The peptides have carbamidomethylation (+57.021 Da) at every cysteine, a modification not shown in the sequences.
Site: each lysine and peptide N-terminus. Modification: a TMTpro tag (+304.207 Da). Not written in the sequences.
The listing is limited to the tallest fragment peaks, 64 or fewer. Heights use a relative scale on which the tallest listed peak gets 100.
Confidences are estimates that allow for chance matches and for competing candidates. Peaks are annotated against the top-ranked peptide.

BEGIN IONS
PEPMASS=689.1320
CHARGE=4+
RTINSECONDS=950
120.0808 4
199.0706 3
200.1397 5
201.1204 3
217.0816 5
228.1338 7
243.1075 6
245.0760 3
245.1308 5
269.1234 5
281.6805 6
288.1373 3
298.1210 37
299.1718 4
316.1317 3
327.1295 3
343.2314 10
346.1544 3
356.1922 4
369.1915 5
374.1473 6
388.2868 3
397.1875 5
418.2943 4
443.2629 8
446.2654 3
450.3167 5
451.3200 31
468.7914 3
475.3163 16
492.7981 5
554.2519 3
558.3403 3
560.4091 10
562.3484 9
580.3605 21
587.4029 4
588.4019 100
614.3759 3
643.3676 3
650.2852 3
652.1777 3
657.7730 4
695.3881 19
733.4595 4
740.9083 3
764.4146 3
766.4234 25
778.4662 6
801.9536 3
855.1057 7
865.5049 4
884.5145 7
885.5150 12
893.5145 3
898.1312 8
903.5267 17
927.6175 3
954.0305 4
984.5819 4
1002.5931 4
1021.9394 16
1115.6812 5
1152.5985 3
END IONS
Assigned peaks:
588.4019  b(3)
298.1210  internal-PMS-H2O
451.3200  y(1)
766.4234  y(4)
580.3605  y(2)
695.3881  y(3)
903.5267  b(6)
475.3163  b(2)
885.5150  b(6)-H2O
560.4091  a(3)
562.3484  y(2)-H2O
228.1338  internal-NI
374.1473  internal-MGAN
281.6805  y(2)-H2O++
243.1075  internal-GAN
1115.6812  b(8)
245.1308  internal-LM
217.0816  internal-SE
200.1397  internal-NI-CO
299.1718  internal-ANI
865.5049  y(5)
1002.5931  b(7)
418.2943  b(1)
356.1922  internal-GANI
984.5819  b(7)-H2O
245.0760  internal-DE
1152.5985  y(8)
316.1317  internal-PMS
199.0706  internal-SE-H2O
Best hit: LGIPMSVLMGANIASEVADEK [0.99]
Formula: C108[13C]14H207N25[15N]4O37S2 | Calculated monoisotopic mass: 2752.5000 Da | Matched intensity: 69% | Bonds covered: 12 of 20 | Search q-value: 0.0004 | Protein: Glycerol-3-phosphate dehydrogenase [NAD(+)], cytoplasmic (GPD1, P21695) | Species: Homo sapiens

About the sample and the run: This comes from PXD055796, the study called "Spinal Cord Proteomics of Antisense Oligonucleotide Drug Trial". The analysed material came from Homo sapiens. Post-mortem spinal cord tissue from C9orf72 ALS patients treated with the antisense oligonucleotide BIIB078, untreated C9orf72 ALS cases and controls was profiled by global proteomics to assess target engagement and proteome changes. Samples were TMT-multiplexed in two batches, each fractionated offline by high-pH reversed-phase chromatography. Sample details: run type: fraction series; material: spinal cord tissue; extract: high-pH reversed-phase peptide fraction; fraction: 28. Enzyme used for proteolysis: trypsin. Acquisition details: instrument Orbitrap Astral, fragmentation HCD.